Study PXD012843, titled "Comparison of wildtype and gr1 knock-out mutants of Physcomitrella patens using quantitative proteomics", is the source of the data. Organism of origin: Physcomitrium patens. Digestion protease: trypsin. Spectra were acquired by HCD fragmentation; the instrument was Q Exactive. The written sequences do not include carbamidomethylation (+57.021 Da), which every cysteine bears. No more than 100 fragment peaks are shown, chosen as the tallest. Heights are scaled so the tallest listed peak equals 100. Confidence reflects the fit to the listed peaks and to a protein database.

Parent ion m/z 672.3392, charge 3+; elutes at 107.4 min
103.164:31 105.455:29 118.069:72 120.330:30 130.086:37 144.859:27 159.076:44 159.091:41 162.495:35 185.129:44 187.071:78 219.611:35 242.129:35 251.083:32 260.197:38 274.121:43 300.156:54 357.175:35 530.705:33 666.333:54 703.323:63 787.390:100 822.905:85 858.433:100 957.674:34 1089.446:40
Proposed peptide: GEIAAIENGEASREDNVLK
Confidence in the match: strong
PTMs: none
Chemical formula: C83H139N25O33
Precursor mass error: -0.5 ppm
Matched intensity: 47%
Cleavages seen: 5 of 18
Precursor neutral mass: 2013.996 Da
Explained peaks: 130.086 -> y1-17, 159.076 -> a2, 185.129 -> int IA, 187.071 -> b2, 260.197 -> y2, 300.156 -> b3, 357.175 -> int IEN, 666.333 -> y12^2, 787.390 -> y14^2, 858.433 -> y16^2